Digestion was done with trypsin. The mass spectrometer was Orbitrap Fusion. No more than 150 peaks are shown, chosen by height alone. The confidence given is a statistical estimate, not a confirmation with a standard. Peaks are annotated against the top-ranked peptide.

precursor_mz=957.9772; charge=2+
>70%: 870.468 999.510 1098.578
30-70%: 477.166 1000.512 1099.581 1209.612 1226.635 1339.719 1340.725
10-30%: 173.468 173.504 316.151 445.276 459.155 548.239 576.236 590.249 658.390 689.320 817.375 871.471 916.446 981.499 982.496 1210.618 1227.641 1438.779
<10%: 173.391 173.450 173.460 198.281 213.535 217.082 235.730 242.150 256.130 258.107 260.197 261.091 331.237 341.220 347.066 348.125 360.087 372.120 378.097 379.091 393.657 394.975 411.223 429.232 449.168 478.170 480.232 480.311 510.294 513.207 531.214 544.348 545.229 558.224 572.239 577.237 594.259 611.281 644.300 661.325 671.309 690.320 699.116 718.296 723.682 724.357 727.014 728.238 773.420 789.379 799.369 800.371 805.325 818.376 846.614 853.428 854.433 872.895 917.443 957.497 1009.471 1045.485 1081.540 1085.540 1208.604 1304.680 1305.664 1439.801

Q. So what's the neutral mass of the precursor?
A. Take the m/z, subtract 1.00728, multiply what remains by 2, and you get 1913.940 Da.

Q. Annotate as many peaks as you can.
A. 260.197 y2 +LK, 331.237 y3 +A, 445.276 y4 +N, 544.348 y5 +V, 658.390 y6 +N, 773.420 y7 +D, 870.468 y8 +P, 999.510 y9 +E, 1098.578 y10 +V, 1226.635 y11 +Q, 1339.719 y12 +L, 1438.779 y13 +V, 261.091 b2 +VC[Carboxymethyl], 348.125 b3 +S, 477.166 b4 +E, 576.236 b5 +V, 689.320 b6 +L, 817.375 b7 +Q, 916.446 b8 +V, 1045.485 b9 +E, 981.499 y9-H2O, 1081.540 y10-NH3, 1209.612 y11-NH3, 459.155 b4-H2O, 558.224 b5-H2O, 671.309 b6-H2O, 799.369 b7-H2O, 449.168 a4, 548.239 a5, 661.325 a6, 789.379 a7, 217.082 int. SE, 242.150 int. LQ, 316.151 int. SEV, 341.220 int. VLQ, 360.087 int. C[Carboxymethyl]SE-H2O, 378.097 int. C[Carboxymethyl]SE, 429.232 int. SEVL, 611.281 int. PDNVNA, 478.170 b4 isotope, 577.237 b5 isotope, 690.320 b6 isotope, 800.371 b7-H2O isotope, 818.376 b7 isotope, 871.471 y8 isotope, 917.443 b8 isotope, 982.496 y9-H2O isotope, 1000.512 y9 isotope, 1099.581 y10 isotope, 1210.618 y11-NH3 isotope, 1227.641 y11 isotope, 1340.725 y12 isotope

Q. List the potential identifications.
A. VC[Carboxymethyl]SEVLQVEPDNVNALK
Match probability: 99%

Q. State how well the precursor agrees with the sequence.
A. -0.3 ppm, based on a calculated m/z of 957.9775.

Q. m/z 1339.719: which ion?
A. m/z 1339.719 is identified as y12, representing the last 12 residues (LQVEPDNVNALK), charge 1+.

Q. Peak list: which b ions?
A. b2, b3, b4, b5, b6, b7, b8 and b9.

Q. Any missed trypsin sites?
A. The peptide contains none.